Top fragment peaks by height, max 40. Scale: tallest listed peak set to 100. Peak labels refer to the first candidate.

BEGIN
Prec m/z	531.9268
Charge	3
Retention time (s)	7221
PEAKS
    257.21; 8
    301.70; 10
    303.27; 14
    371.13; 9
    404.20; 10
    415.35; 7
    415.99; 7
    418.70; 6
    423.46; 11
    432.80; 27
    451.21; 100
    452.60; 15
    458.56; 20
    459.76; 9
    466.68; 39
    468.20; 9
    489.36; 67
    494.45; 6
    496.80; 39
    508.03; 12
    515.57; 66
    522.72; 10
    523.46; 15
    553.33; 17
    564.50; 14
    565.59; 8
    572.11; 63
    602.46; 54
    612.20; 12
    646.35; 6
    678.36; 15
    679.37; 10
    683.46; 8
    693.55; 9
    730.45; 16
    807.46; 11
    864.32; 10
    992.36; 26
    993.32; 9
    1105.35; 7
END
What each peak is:
  303.27 y2
  489.36 y3
  602.46 y4
  301.70 y4^2
  730.45 y5
  612.20 y8^2
  683.46 y10^2
  371.13 b4
  678.36 b6
  864.32 b7
  432.80 b7^2
  992.36 b8
  496.80 b8^2
  553.33 b9^2
  646.35 b10^2
  993.32 b8 iso1
Call: LDAAC(cam)FWQIWQR
Est. probability: 99%
Also possible: none
Modifications: carbamidomethylation on C5
Precursor error: +1.7 ppm
Share of listed intensity explained: 42%
Bond coverage: 7 of 11
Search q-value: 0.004

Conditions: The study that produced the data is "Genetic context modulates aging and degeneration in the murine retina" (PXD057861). Organism of origin: Mus musculus. Conditions of this sample: material: retina; mixed conditions: nine mouse strains at 4, 12 and 18 months, both sexes, plus pooled carrier channel. Protein digestion was performed with trypsin. MS/MS on Orbitrap Eclipse, fragmentation by CID. MS2 resolution: low (0.5 m/z tolerance).